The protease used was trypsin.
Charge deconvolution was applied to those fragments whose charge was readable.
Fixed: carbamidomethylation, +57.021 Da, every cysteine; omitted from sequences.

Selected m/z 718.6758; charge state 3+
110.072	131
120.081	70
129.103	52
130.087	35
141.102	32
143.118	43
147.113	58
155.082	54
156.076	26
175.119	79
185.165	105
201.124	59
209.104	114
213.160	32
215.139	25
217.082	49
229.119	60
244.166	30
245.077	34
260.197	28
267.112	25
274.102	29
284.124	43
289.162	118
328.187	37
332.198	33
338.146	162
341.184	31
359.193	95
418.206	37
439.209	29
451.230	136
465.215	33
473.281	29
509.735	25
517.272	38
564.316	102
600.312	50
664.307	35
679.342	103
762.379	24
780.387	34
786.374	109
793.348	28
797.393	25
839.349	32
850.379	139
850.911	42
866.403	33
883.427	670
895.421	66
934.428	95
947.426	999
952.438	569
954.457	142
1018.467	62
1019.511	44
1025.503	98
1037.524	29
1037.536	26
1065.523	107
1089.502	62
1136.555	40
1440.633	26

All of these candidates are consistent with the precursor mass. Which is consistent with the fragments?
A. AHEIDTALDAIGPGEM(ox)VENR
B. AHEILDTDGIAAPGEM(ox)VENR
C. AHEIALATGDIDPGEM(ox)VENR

B, peptide AHEILDTDGIAAPGEM(ox)VENR. Per candidate, the matched b and y ions number 11 for A, 21 for B and 11 for C.

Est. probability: 0.99
Fragment annotation: {"110.072": "immonium H", "155.082": "int(PG)", "175.119": "y1", "201.124": "int(LD-CO)", "209.104": "b2", "217.082": "int(DT)", "229.119": "int(LD)", "274.102": "int(TDG)", "284.124": "int(PGE)", "289.162": "y2", "338.146": "b3", "418.206": "y3", "439.209": "b8-H2O++", "451.230": "b4", "465.215": "y8-H2O++", "509.735": "y9++", "517.272": "y4", "564.316": "b5", "600.312": "y5-CH4SO", "664.307": "y5", "679.342": "b6", "762.379": "b7-H2O", "780.387": "b7", "786.374": "y7-CH4SO", "793.348": "y6", "850.379": "y7", "883.427": "y8-CH4SO", "895.421": "b8", "934.428": "b9-H2O", "947.426": "y8", "952.438": "b9", "1018.467": "y9", "1025.503": "y10-CH4SO", "1037.524": "a10", "1065.523": "b10", "1089.502": "y10", "1136.555": "b11"}